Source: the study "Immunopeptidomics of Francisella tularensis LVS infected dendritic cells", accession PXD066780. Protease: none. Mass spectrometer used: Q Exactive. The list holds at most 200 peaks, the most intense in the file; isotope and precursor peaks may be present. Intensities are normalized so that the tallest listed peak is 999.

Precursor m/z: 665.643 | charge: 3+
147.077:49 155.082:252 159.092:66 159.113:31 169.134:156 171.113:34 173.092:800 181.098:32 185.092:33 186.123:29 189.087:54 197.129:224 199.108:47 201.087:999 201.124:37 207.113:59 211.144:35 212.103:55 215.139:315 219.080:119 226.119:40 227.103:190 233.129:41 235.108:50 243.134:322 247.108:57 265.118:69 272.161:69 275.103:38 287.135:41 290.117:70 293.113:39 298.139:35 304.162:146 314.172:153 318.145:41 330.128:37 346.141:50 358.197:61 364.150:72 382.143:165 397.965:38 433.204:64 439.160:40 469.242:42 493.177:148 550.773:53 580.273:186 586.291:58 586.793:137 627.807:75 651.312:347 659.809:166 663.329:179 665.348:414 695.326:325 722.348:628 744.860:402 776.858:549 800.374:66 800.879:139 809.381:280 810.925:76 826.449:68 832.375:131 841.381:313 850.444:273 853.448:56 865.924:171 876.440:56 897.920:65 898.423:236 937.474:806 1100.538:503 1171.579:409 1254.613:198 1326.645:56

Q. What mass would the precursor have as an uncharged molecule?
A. 1993.907 Da, calculated as (m/z − 1.00728) × 3.

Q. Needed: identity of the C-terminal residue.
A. Glutamate (E).

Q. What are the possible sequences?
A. AEIEYAM[Oxidation]AYSKAAFERE, probability 99%

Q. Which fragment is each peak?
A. [(173.092, "a2"), (201.087, "b2"), (207.113, "internal YA-CO"), (215.139, "internal EI-CO"), (219.080, "internal AM[Oxidation]"), (235.108, "internal YA"), (243.134, "internal EI"), (265.118, "internal EY-CO"), (275.103, "internal EY-H2O"), (287.135, "y2-NH3"), (290.117, "internal AM[Oxidation]A"), (293.113, "internal EY"), (304.162, "y2"), (314.172, "b3"), (346.141, "internal EYA-H2O"), (364.150, "internal EYA"), (382.143, "internal YAM[Oxidation]"), (433.204, "y3"), (469.242, "y8²⁺"), (550.773, "y9²⁺"), (580.273, "y4"), (586.291, "y10²⁺"), (627.807, "y11-CH4SO²⁺"), (651.312, "y5"), (659.809, "y11²⁺"), (663.329, "y12-CH4SO²⁺"), (695.326, "y12²⁺"), (722.348, "y6"), (744.860, "y13-CH4SO²⁺"), (776.858, "y13²⁺"), (809.381, "y14-CH4SO²⁺"), (832.375, "y14-H2O²⁺"), (841.381, "y14²⁺"), (850.444, "y7"), (865.924, "y15-CH4SO²⁺"), (897.920, "y15²⁺"), (937.474, "y8"), (1100.538, "y9"), (1171.579, "y10"), (1254.613, "y11-CH4SO")]

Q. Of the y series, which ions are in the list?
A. y2, y3, y4, y5, y6, y7, y8, y9, y10, y11, y12, y13, y14 and y15.

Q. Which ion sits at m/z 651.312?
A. The identity of the m/z 651.312 peak is y5: the last 5 residues (AFERE), charge 1+.

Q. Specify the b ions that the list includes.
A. b2 and b3.

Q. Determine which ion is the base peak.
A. Ion b2 is the peak at m/z 201.087: the first 2 residues (AE), charge 1+.